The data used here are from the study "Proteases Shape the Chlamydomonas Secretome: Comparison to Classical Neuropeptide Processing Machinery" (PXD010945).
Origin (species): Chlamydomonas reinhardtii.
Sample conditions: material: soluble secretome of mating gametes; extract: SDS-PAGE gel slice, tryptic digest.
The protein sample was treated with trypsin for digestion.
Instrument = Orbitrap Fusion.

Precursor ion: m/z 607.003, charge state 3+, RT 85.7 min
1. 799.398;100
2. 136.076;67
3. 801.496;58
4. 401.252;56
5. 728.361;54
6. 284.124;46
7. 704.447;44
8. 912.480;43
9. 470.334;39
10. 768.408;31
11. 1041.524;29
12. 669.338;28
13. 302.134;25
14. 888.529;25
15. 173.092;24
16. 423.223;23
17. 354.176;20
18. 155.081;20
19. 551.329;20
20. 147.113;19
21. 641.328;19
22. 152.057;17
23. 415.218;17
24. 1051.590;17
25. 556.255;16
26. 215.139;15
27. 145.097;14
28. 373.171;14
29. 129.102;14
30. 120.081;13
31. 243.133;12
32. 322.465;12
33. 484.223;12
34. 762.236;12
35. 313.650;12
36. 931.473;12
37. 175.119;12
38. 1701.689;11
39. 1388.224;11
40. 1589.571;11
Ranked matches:
* APQQMLVYSPPHPLIK (confident, 99%)
Modifications: none
Monoisotopic mass: 1817.9862 Da
Explained intensity: 43%
Backbone bonds with an ion: 8 of 15
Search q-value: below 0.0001
Residues the ladder does not order: A1-M5, P11-H12, P13-I15
Fragment ions: 147.113 [y1] | 470.334 [y4] | 704.447 [y6] | 801.496 [y7] | 401.252 [y7^2] | 888.529 [y8] | 1051.590 [y9] | 556.255 [b5] | 669.338 [b6] | 768.408 [b7] | 931.473 [b8] | 129.102 [y1-H2O] | 354.176 [PQQ internal] | 136.076 [immonium Y]